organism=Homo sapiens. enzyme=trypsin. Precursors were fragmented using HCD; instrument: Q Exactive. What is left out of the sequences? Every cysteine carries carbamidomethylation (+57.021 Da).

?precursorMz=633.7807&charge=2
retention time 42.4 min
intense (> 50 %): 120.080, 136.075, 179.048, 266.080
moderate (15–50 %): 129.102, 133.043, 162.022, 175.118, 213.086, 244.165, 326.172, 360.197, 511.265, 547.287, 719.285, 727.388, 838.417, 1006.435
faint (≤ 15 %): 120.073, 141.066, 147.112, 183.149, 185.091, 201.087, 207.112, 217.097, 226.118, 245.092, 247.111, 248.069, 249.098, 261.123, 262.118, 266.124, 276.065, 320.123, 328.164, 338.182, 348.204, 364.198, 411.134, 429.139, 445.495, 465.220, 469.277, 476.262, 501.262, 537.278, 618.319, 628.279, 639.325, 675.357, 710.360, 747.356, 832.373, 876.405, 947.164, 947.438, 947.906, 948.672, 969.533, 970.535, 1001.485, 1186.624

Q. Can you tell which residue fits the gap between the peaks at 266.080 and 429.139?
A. Spacing 163.059 -> tyrosine (Y), residue mass 163.063.

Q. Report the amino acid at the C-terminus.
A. It is cysteine (C).

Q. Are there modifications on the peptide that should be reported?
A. No.

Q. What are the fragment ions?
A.
179.048	y1+
266.080	y2+
429.139	y3+
1006.435	y8+
261.123	b2+
511.265	b4+
639.325	b5+
710.360	b6+
838.417	b7+
1001.485	b8+
248.069	y2-H2O+
411.134	y3-H2O+
348.204	internal-PIH
465.220	internal-HQAQ
476.262	internal-PIHQ
675.357	internal-PIHQAQ
133.043	Imm-C(cam)
136.075	Imm-Y

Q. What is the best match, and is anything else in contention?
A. YPIHQAQYSC, very high

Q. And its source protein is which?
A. Nuclear envelope pore membrane protein POM 121 (POM121, Q96HA1), residues 232 to 241.

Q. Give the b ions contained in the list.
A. b2, b4, b5, b6, b7 and b8.

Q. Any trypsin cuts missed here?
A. Zero.

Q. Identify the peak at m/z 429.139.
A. That's y3+ at m/z 429.139, in other words the last 3 residues (YSC), charge 1+.